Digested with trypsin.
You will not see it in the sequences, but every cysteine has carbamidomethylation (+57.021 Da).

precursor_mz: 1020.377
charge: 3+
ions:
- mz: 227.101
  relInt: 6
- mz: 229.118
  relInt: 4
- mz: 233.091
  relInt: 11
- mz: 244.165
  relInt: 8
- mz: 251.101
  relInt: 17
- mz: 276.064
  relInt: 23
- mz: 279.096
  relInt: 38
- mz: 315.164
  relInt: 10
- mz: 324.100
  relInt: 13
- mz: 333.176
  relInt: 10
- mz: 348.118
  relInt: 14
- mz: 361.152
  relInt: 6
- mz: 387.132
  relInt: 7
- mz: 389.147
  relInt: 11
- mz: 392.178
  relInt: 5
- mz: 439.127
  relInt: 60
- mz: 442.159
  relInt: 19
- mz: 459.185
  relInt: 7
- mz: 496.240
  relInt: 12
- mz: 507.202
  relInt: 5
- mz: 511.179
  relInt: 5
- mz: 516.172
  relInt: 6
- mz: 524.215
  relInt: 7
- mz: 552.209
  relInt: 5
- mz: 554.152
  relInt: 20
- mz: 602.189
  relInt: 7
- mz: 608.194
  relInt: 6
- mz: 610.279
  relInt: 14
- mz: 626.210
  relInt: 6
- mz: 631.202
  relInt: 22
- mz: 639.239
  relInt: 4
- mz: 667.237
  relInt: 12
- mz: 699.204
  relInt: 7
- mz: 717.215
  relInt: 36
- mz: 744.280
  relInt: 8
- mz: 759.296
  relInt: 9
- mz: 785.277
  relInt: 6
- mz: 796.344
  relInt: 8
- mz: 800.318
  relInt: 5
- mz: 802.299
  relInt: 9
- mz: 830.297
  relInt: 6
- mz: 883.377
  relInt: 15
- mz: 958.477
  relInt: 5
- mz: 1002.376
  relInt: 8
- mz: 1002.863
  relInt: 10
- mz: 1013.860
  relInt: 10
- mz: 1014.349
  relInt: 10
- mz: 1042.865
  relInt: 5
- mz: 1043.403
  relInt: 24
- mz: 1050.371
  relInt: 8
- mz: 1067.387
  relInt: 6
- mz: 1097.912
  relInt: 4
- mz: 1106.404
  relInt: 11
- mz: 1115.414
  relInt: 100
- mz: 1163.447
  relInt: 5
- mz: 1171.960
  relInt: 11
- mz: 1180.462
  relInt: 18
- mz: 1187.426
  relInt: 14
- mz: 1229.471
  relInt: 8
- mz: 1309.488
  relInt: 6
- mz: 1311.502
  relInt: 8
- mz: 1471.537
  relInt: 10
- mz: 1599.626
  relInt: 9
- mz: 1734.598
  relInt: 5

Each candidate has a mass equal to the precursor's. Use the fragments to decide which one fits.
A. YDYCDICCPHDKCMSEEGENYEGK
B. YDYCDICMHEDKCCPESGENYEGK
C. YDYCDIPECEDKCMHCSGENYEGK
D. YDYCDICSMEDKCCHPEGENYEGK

Which one? C, YDYCDIPECEDKCMHCSGENYEGK.

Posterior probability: 99%
Peak labels:
227.10 internal-PE
229.12 internal-DI
251.10 a2
276.06 internal-CD
279.10 b2
315.16 y3-H2O
324.10 internal-YC
333.18 y3
387.13 internal-PEC
389.15 internal-CDI
439.13 internal-DYC
442.16 b3
496.24 y4
516.17 internal-PECE
552.21 internal-YCDI
554.15 internal-DYCD
602.19 b4
610.28 y5
631.20 internal-PECED
699.20 b5-H2O
717.22 b5
759.30 internal-PECEDK
796.34 y7
800.32 y13^2
802.30 a6
830.30 b6
883.38 y8
1002.38 y16^2
1043.40 y9
1106.40 y18-H2O^2
1115.41 y18^2
1163.45 y10-NH3
1171.96 y19^2
1180.46 y10
1229.47 y20^2
1309.49 y21^2
1311.50 y11
1471.54 y12
1599.63 y13